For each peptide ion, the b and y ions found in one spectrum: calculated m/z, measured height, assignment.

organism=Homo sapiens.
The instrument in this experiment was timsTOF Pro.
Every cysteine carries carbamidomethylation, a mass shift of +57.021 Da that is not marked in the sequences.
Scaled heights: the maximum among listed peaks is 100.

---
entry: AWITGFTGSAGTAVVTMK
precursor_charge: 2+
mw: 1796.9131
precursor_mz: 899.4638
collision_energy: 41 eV
mz: [258.124, 278.153, 371.208, 379.201, 472.255, 478.269, 529.277, 577.338, 648.375, 676.345, 749.423, 777.393, 806.444, 877.481, 921.446, 964.513, 992.484, 1021.535, 1049.505, 1122.582, 1150.553, 1221.590, 1269.651, 1326.672, 1427.720]
int: [100, 67, 33, 67, 64, 55, 53, 92, 31, 42, 33, 73, 25, 66, 51, 67, 53, 25, 68, 99, 41, 15, 25, 61, 40]
assignment: ["b2+", "y2+", "b3+", "y3+", "b4+", "y4+", "b5+", "y5+", "y6+", "b6+", "y7+", "b7+", "y8+", "y9+", "b9+", "y10+", "b10+", "y11+", "b11+", "y12+", "b12+", "b13+", "y13+", "y14+", "y15+"]

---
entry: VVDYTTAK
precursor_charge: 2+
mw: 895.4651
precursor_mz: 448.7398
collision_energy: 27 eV
mz: [218.150, 319.198, 420.245, 583.309, 698.336, 797.404]
int: [12, 13, 35, 57, 100, 65]
assignment: ["y2+", "y3+", "y4+", "y5+", "y6+", "y7+"]

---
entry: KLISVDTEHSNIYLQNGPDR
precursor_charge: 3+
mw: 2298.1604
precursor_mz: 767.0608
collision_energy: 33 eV
mz: [512.277, 558.263, 612.815, 656.398, 669.357, 686.322, 707.347, 750.888, 757.445, 799.406, 879.906, 886.488, 962.469, 972.956, 1029.498, 1075.553, 1086.040, 1276.628]
int: [45, 36, 100, 18, 79, 43, 53, 75, 38, 40, 67, 31, 48, 59, 65, 37, 40, 40]
assignment: ["b9++", "y5+", "b11++", "b6+", "b12++", "y6+", "y12++", "b13++", "b7+", "y7+", "y15++", "b8+", "y8+", "y17++", "y18++", "y9+", "y19++", "y11+"]

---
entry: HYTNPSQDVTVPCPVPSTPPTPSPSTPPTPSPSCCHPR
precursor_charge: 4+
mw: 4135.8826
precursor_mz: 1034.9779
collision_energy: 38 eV
mz: [516.220, 521.733, 613.273, 700.305, 839.377, 913.377, 931.420, 943.390, 1078.996, 1143.506, 1198.509, 1221.562, 1242.575, 1448.165, 1695.780]
int: [42, 64, 58, 100, 54, 74, 39, 13, 76, 92, 80, 41, 56, 59, 46]
assignment: ["b4+", "b9++", "b5+", "b6+", "y15++", "y7+", "y17++", "b8+", "y20++", "b10+", "y10+", "y23++", "b11+", "y27++", "b15+"]

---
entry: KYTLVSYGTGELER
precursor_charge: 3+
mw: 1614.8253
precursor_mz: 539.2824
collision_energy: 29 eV
mz: [393.213, 417.246, 506.297, 546.288, 603.310, 605.366, 692.398, 704.357, 744.372, 761.379, 855.461, 924.442, 1013.530]
int: [96, 40, 78, 100, 68, 64, 75, 81, 83, 97, 28, 27, 58]
assignment: ["b3+", "y3+", "b4+", "y4+", "y5+", "b5+", "b6+", "y6+", "y13++", "y7+", "b7+", "y8+", "b9+"]

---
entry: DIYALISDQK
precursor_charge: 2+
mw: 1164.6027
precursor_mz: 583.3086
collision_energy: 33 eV
mz: [229.118, 275.171, 390.198, 392.182, 463.219, 477.230, 576.303, 590.314, 703.398, 774.436, 776.419, 937.499]
int: [16, 36, 48, 18, 19, 36, 25, 83, 57, 100, 13, 68]
assignment: ["b2+", "y2+", "y3+", "b3+", "b4+", "y4+", "b5+", "y5+", "y6+", "y7+", "b7+", "y8+"]

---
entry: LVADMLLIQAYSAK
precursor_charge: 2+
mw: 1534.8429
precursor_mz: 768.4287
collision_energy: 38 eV
mz: [468.245, 530.264, 539.282, 643.348, 667.341, 756.432, 780.425, 869.516, 893.509, 1252.661, 1323.698]
int: [100, 66, 49, 61, 81, 72, 16, 96, 88, 48, 32]
assignment: ["y4+", "b5+", "y5+", "b6+", "y6+", "b7+", "y7+", "b8+", "y8+", "y11+", "y12+"]

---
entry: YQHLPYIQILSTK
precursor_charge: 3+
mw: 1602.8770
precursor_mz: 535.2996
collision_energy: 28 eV
mz: [401.755, 429.188, 448.277, 542.272, 561.361, 639.325, 689.419, 802.388, 802.503, 915.472, 1043.531, 1062.619]
int: [67, 59, 22, 30, 100, 45, 61, 43, 45, 33, 27, 21]
assignment: ["y7++", "b3+", "y4+", "b4+", "y5+", "b5+", "y6+", "b6+", "y7+", "b7+", "b8+", "y9+"]